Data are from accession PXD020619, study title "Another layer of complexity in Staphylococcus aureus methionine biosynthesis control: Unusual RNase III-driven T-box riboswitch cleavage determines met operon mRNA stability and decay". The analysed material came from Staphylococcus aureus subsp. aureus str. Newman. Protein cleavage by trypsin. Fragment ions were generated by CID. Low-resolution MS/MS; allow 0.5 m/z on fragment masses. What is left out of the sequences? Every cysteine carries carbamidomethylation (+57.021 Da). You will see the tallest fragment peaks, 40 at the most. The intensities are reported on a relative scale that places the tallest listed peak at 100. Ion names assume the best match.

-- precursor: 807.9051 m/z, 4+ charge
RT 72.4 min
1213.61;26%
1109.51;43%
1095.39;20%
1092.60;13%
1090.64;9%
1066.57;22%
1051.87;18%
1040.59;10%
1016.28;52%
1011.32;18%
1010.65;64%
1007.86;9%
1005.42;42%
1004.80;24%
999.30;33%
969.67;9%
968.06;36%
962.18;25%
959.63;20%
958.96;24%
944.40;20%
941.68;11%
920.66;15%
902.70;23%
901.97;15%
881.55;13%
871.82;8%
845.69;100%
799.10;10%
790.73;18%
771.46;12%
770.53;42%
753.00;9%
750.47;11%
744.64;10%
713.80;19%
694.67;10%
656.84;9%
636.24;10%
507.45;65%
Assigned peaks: 959.63 (y8), 744.64 (y13++), 845.69 (y15++ +SD), 901.97 (y16++ +L), 958.96 (y17++ +N), 1016.28 (y18++ +N), 1051.87 (y19++ +A), 1095.39 (y20++ +S), 920.66 (y25+++), 944.40 (y26+++ +A), 968.06 (y27+++ +A), 1010.65 (y28+++ +Q), 969.67 (b9), 1040.59 (b10 +A), 656.84 (b13++ +SAN), 713.80 (b14++ +N), 770.53 (b15++ +L), 871.82 (b17++ +SD), 1109.51 (b11-H2O)
Rank 1: AQQAAIKEEASANNLSDISQEAQEVQEAKK (90%)
Molecular formula: C133H222N40O53
Mass error: +0.2 ppm
Share of listed intensity explained: 57%
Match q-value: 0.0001
Organism: Staphylococcus aureus
Precursor neutral mass: 3227.591 Da
Residues whose order the peaks leave open: A1-Q2, I6-E9, S16-D17, I18-A22, Q23-K30